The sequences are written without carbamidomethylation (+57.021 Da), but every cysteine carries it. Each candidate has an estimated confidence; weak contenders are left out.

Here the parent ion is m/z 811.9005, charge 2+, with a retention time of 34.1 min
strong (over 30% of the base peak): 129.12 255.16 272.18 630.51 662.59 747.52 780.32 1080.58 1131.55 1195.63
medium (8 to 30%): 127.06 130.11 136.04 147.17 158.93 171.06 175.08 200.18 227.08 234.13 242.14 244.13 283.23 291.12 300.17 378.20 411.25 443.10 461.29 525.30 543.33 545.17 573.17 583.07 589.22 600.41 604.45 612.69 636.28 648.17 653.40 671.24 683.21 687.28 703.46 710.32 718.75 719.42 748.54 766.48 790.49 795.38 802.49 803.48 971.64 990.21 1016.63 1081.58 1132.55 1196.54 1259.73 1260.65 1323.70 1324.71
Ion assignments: y1 +K 147.17, y2 +S 234.13, y3 +G 291.12, y4 +S 378.20, y6 +QM[+15.9949] 653.40, y7 +I 766.48, y10 +GQE 1080.58, y11 +N[+0.9840] 1195.63, y12 +K 1323.70, y12^2 662.59, b2 +WL 300.17, b4 +KN[+0.9840] 543.33, b5 +G 600.41, y1-H2O 129.12, b3-NH3 411.25, a2 272.18, y5 or b4-H2O 525.30, y11 iso1 1196.54, y12 iso1 1324.71
Peptide: WLKN[+0.9840]GQEIQM[+15.9949]SGSK - 99%
Calculated mass: 1621.7770 Da | Precursor mass error: +5.8 ppm | Share of listed intensity explained: 41% | Backbone bonds with an ion: 10 of 13 | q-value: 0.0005 | Protein: Myosin-binding protein C, cardiac-type (MYBPC3, Q14896) | Taxon: Homo sapiens | Precursor neutral mass: 1621.786 Da

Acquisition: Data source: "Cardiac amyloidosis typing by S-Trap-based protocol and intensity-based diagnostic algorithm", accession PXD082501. The sample derives from Homo sapiens. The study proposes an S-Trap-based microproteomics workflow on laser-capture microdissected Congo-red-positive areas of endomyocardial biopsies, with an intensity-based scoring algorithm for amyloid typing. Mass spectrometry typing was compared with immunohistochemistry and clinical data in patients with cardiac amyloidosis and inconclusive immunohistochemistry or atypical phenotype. Sample conditions: material: endomyocardial biopsy, amyloid-rich microdissected area; clinical group: cardiac amyloidosis; extract: S-Trap tryptic digest. The protein sample was treated with trypsin for digestion. Instrument: Orbitrap Fusion, HCD. Fragment masses are of low resolution, good to about 0.5 m/z.